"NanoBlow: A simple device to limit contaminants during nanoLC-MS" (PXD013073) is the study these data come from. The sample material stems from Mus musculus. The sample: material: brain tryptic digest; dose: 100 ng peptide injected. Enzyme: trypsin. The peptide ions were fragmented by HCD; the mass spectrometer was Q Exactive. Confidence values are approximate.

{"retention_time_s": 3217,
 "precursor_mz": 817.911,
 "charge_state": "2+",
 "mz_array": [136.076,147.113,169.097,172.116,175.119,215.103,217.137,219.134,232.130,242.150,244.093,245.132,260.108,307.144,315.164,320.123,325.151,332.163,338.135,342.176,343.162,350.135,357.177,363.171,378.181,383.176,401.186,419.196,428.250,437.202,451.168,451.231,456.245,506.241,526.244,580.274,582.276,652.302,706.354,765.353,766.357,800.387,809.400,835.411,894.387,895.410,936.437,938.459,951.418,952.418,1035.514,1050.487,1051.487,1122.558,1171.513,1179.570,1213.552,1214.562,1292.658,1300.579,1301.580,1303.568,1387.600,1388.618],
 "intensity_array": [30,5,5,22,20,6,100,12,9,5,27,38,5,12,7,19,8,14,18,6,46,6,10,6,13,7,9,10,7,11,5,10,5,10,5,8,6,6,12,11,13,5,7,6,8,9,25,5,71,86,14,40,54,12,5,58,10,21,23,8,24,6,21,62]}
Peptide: VN(+0.98)QIGSVTESLQAC(+57.02)K
Match probability: 0.65
Alternatives: VN(+0.98)QIGSVTESIQAC(+57.02)K (0.35)
These differ only by I and L, which have the same mass.
Neutral mass: 1633.807 Da
Assigned peaks under the best match: 1179.570 is y11, 343.162 is b3, 936.437 is y8, 1292.658 is y12, 1035.514 is y9, 378.181 is y3, 307.144 is y2, 706.354 is y6, 1122.558 is y10, 506.241 is y4, 357.177 is int N(+0.98)QI, 325.151 is b3-H2O, 809.400 is p-NH3^2, 428.250 is a4, 315.164 is a3, 215.103 is b2, 147.113 is y1, 456.245 is b4